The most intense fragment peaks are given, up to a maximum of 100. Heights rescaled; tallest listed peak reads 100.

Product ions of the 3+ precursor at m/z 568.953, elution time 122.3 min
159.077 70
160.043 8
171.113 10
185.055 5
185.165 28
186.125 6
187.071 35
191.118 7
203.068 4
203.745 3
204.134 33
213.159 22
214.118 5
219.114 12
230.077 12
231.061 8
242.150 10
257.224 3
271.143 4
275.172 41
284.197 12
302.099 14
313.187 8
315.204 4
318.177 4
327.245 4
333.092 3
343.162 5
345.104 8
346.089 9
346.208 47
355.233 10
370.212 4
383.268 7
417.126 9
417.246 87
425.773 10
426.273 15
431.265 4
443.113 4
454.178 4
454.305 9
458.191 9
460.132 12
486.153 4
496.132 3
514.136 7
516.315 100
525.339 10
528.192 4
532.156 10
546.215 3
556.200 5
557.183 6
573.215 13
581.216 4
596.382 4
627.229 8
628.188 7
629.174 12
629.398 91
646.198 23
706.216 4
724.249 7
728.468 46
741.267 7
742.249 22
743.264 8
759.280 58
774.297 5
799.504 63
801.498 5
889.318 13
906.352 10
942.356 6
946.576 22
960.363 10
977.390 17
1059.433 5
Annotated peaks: 204.134 y2 +GK, 275.172 y3 +A, 346.208 y4 +A, 417.246 y5 +A, 516.315 y6 +V, 629.398 y7 +L, 315.204 y7^2+, 728.468 y8 +V, 799.504 y9 +A, 946.576 y10 +F, 187.071 b2 +DA, 302.099 b3 +D, 417.126 b4 +D, 532.156 b5 +D, 646.198 b6 +N, 759.280 b7 +L, 906.352 b8 +F, 977.390 b9 +A, 186.125 y2-18, 514.136 b5-18, 628.188 b6-18, 629.174 b6-17, 741.267 b7-18, 742.249 b7-17, 889.318 b8-17, 960.363 b9-17, 1059.433 b10-17, 159.077 a2, 171.113 internal AV, 185.165 internal VL-28, 191.118 internal FA-28, 203.068 internal DD-28, 213.159 internal VL, 214.118 internal AAA, 219.114 internal FA, 230.077 internal DN, 231.061 internal DD, 242.150 internal VAA, 271.143 internal AAAG, 284.197 internal AVL, 313.187 internal VAAA, 343.162 internal DNL, 345.104 internal DDN, 346.089 internal DDD, 355.233 internal LVAA, 383.268 internal AVLV, 431.265 internal LFAV, 458.191 internal DDNL, 460.132 internal DDDN
Proposed peptide: DADDDNLFAVLVAAAGK [confident, 99%]
Modified residues: none
Calculated monoisotopic mass: 1703.8366 Da
Share of listed intensity explained: 86%
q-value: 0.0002
Taxon: Ramazzottius varieornatus
Measured neutral mass: 1703.837 Da

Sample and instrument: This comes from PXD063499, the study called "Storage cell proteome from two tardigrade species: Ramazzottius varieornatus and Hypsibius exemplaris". The study's record names Ramazzottius varieornatus and Hypsibius exemplaris. Sample details: material: storage cells; treatment: starved 48 h. Enzyme: trypsin. The instrument was Orbitrap Exploris 480, and the fragmentation method was HCD.